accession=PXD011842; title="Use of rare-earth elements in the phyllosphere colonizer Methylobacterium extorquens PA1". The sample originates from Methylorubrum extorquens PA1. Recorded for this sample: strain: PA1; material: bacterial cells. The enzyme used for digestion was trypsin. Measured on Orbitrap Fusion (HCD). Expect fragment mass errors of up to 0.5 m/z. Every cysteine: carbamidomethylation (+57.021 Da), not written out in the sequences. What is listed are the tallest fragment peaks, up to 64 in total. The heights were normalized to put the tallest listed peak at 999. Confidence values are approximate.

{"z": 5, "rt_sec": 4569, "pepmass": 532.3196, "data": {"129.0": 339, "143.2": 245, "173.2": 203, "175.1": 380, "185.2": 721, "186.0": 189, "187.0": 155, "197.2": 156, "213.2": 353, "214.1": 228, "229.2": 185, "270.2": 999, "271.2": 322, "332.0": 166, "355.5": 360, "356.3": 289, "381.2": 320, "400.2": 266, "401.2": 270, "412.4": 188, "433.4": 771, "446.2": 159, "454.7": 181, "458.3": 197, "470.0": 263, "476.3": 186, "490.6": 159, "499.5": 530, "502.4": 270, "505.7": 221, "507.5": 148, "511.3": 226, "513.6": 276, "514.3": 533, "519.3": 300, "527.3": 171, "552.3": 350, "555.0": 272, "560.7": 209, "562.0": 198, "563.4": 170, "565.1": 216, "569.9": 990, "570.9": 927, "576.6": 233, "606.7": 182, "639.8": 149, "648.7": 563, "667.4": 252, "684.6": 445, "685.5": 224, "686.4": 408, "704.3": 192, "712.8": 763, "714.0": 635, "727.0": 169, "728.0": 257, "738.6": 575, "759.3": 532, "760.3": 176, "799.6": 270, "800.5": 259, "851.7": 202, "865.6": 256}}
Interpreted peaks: y1+ 175.1, y4+ 499.5, y6+ 684.6, y7+ 799.6, y12++ 648.7, y13++ 712.8, b2+ 213.2, b3+ 270.2, a2+ 185.2, a9+ 865.6, y6+ isotope 685.5
Proposed peptides: {"VIGLPGDKIQVIEGVLNIN[+0.9840]GKPVKR": "95%"}
Monoisotopic mass: 2656.5640 Da; Precursor error: -0.9 ppm; Matched intensity: 26%; Precursor neutral mass: 2656.562 Da; Residues the ladder does not order: V1-I2, L4-I12, G14-I18, G20-K21, P22-K24